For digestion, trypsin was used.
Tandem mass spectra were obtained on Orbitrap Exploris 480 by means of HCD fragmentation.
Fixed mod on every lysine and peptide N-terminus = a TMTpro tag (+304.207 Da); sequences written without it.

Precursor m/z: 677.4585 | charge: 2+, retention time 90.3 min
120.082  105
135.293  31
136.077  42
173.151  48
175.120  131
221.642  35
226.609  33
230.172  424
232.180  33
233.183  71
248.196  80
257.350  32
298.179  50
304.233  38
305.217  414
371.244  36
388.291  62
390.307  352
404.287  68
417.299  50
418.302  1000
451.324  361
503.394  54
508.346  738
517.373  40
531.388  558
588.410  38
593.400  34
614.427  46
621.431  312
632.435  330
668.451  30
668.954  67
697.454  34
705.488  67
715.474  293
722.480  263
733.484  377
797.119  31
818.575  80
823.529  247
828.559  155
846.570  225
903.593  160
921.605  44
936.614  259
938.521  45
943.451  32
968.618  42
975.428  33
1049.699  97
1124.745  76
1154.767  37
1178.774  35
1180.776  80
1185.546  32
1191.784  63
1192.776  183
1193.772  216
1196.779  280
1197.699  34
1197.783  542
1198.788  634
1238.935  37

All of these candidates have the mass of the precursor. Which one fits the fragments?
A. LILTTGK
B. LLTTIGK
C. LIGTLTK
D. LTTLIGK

Answer B: LLTTIGK.

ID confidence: 0.90
Competing matches: ILTTLGK (prob. 0.10)
Fragment ions (best match):
451.324	y_1
508.346	y_2
621.431	y_3
722.480	y_4
823.529	y_5
936.614	y_6
418.302	b_1
531.388	b_2
632.435	b_3
733.484	b_4
846.570	b_5
903.593	b_6
614.427	b_3-H2O
715.474	b_4-H2O
828.559	b_5-H2O
390.307	a_1
503.394	a_2
705.488	a_4
818.575	a_5
668.451	prec-H2O²⁺
305.217	tag ion